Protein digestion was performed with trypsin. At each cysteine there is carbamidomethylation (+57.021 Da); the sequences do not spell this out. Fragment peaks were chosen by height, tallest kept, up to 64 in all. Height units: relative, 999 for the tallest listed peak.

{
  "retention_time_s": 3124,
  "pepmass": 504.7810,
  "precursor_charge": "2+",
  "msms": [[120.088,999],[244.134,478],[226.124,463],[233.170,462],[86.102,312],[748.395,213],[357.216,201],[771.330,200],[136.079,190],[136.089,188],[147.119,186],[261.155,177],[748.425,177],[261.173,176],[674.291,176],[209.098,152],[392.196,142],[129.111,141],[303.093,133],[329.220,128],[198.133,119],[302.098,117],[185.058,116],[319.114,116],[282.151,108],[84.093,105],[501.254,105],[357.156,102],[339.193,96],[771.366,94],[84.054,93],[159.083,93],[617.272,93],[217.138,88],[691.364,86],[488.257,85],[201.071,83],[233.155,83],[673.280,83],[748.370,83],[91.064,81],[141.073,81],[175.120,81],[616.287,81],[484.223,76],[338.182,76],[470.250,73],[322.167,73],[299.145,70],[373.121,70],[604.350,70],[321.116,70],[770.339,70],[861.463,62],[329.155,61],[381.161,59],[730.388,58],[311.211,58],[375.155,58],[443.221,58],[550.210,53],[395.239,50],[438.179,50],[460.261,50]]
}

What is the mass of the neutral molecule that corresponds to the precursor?
1007.547 Da, found by subtracting 1.00728 from the m/z and multiplying the difference by 2.

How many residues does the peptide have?
Peptide length = 9 residues.

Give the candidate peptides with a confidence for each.
FLGSVLMNK
Confidence in the match: 99%

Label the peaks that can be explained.
233.170: a2
244.134: y2-NH3
261.155: b2
375.155: y3-NH3
392.196: y3
488.257: y4-NH3
604.350: y5
691.364: y6
730.388: b7-H2O
748.395: b7
861.463: y8

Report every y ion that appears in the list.
y3, y5, y6 and y8.

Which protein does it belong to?
Putative glucose/galactose transporter (gluP, O25788, Helicobacter pylori), residues 277 to 285.

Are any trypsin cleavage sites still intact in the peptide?
There are none.

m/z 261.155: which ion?
The ion b2 gives the peak at m/z 261.155; it corresponds to the first 2 residues (FL), charge 1+.